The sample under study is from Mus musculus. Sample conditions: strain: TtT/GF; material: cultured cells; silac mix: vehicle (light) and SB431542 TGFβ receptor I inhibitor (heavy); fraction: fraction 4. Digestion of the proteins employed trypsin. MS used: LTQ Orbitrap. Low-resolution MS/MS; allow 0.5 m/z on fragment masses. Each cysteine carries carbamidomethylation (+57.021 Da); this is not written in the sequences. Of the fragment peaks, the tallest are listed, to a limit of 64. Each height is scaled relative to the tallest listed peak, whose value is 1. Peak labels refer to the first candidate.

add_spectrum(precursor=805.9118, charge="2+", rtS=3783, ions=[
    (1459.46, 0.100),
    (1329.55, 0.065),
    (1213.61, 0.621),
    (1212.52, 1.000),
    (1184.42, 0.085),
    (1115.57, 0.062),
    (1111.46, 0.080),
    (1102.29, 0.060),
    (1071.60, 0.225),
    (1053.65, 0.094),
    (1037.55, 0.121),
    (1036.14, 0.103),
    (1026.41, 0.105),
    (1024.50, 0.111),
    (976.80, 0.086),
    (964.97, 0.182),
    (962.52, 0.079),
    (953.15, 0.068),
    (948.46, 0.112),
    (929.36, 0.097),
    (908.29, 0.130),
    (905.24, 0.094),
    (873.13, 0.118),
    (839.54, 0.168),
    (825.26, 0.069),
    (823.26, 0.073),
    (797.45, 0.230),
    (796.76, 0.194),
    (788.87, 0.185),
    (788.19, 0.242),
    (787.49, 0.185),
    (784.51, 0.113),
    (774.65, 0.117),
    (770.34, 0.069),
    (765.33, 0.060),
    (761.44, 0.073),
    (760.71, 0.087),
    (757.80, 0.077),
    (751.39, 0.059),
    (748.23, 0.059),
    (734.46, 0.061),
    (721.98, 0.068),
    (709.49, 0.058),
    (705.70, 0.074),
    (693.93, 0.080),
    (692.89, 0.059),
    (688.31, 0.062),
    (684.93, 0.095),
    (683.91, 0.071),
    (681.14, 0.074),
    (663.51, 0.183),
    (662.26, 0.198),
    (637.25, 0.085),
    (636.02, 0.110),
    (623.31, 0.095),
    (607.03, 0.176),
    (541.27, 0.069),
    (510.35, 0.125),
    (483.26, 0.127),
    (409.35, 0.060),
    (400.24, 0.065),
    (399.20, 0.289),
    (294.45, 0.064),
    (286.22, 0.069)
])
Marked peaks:
- y5, 483.26
- y9, 839.54
- y11 +EF, 1115.57
- y12 +P, 1212.52
- y13++ +L, 663.51
- b3 +NGN, 286.22
- b4 +L, 399.20
- y8-NH3, 765.33
- b11-NH3, 1111.46
- y12++ or b6-H2O, 607.03
- p-H2O++, 796.76
- b4 iso1, 400.24
- y12 iso1, 1213.61
Putative peptide: NGNLPEFGDAIATASK(+6.02)
Conf.: 80%
Next best: anything else, 20%
Precursor neutral mass: 1609.809 Da